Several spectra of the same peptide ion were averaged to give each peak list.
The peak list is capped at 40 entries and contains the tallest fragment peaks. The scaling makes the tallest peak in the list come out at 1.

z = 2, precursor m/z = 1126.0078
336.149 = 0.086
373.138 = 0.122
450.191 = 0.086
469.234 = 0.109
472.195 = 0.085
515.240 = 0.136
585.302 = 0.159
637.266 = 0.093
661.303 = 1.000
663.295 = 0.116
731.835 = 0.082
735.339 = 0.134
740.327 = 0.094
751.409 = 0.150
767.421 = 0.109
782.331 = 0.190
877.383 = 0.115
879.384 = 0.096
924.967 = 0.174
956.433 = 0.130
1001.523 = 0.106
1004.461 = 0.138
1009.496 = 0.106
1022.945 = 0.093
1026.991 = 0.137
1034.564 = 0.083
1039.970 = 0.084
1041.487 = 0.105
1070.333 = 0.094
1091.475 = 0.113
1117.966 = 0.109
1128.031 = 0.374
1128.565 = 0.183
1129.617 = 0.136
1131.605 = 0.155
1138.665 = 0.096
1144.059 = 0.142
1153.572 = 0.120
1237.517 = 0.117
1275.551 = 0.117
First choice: GDAEVYFHQLDVTDPC(cam)SAAR (strong)
Mods: carbamidomethylation on C16; Chemical formula: C96H143N27O34S; Intensity explained: 36%; Backbone bonds with an ion: 9 of 19; Stretches of unproven order: G1-D2, Y6-F7, H8-L10, T13-D14, P15-R20
Peaks accounted for:
373.138 b(4)
472.195 b(5)
661.303 y(6)
735.339 y(13)(2+)
782.331 b(7)
877.383 y(8)
1004.461 y(17)(2+)
1039.970 y(18)(2+)
1091.475 y(10)
1275.551 b(11)

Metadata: Sampled organism(s): Zea mays. Fragmented by CID.